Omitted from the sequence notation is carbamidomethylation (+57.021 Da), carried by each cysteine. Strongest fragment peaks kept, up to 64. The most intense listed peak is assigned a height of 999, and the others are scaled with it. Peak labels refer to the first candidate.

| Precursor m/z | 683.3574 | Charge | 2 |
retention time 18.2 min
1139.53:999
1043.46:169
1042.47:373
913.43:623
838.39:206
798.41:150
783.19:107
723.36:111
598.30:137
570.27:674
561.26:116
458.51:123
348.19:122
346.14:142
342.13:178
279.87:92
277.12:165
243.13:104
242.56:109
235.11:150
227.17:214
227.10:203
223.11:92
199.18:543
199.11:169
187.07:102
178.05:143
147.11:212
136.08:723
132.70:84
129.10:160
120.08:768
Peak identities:
* 120.08 = imm F
* 199.11 = internal-PE-CO
* 199.18 = a2
* 227.10 = internal-PE
* 227.17 = b2
* 277.12 = internal-EF
* 342.13 = internal-PED
* 561.26 = y9-H2O^2
* 570.27 = y9^2
* 598.30 = y4
* 798.41 = y6
* 913.43 = y7
* 1042.47 = y8
* 1139.53 = y9
Candidate: ILPEDTVEFFR
Conf.: 0.98
Modified residues: none; Molecular formula: C64H96N14O19; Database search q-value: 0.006; Protein match: ATP synthase subunit d, mitochondrial (DDB_G0277213, Q86K89); Residues: 112-122; Organism: Dictyostelium discoideum; Residues the ladder does not order: T6-V7, E8-R11

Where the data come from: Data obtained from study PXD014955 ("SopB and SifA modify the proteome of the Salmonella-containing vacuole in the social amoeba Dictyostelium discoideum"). The study covers Dictyostelium discoideum and Salmonella enterica subsp. enterica serovar Typhimurium str. 14028S. Sample details: fraction: gel slice 1. Proteins were digested with trypsin. Instrument = Q Exactive; fragmentation = HCD.